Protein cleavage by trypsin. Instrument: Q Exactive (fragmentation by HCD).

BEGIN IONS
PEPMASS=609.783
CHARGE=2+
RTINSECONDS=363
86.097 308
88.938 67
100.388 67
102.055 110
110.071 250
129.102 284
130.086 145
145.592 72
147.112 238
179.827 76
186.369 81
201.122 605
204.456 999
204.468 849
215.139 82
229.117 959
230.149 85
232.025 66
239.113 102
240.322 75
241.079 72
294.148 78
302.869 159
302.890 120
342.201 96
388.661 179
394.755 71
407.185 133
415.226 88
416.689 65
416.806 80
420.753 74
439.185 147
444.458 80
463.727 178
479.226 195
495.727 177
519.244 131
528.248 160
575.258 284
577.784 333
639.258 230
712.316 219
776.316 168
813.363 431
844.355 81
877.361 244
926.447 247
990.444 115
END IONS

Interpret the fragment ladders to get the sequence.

From precursor m/z 609.783 and charge 2+, the neutral mass comes to 1217.551 Da.

We read the y series from the C-terminus, starting from water plus a proton (19.018):
y1 147.112: +128.094 = K
y2 294.148: +147.036 = M(+15.99)
y4 479.226: +185.078 = a gap that may be A + N, or G + Q (this step gives no order)
y5 639.258: +160.032 = C(+57.02)
y6 776.316: +137.058 = H
y7 877.361: +101.045 = T
y8 990.444: +113.083 = L/I
Intact peptide (MH+) less the final y ion: 228.11 = a gap that may be D + L/I, or E + V (this step gives no order)

b series, read from the N-terminus, beginning at a proton (1.007):
b2 229.117: +228.110 = a gap that may be D + L/I, or E + V, or M + P (this step gives no order)
b3 342.201: +113.084 = L/I

That gives [228.110 Da]LTHC[Carbamidomethyl][185.078 Da]M[Oxidation]K; these steps do not settle the rest. Leu and Ile weigh the same, so both are written L.

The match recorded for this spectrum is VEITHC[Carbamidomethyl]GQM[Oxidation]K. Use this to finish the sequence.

Gap 228.110 -> VE (228.111)
Gap 185.078 -> GQ (185.080)
Peptide mass: 1217.553 Da (calculated).

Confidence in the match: very high
Annotated peaks:
m/z 86.097: immonium L/I
m/z 102.055: immonium E
m/z 110.071: immonium H
m/z 129.102: y1-H2O
m/z 130.086: y1-NH3
m/z 147.112: y1
m/z 201.122: a2
m/z 215.139: internal-IT
m/z 229.117: b2
m/z 230.149: y2-CH4SO
m/z 239.113: internal-TH
m/z 294.148: y2
m/z 342.201: b3
m/z 388.661: y6++
m/z 407.185: y7-CH4SO++
m/z 415.226: y4-CH4SO
m/z 439.185: y7++
m/z 463.727: y8-CH4SO++
m/z 479.226: y4
m/z 495.727: y8++
m/z 575.258: y5-CH4SO
m/z 577.784: prec-CH4SO++
m/z 639.258: y5
m/z 712.316: y6-CH4SO
m/z 776.316: y6
m/z 813.363: y7-CH4SO
m/z 877.361: y7
m/z 926.447: y8-CH4SO
m/z 990.444: y8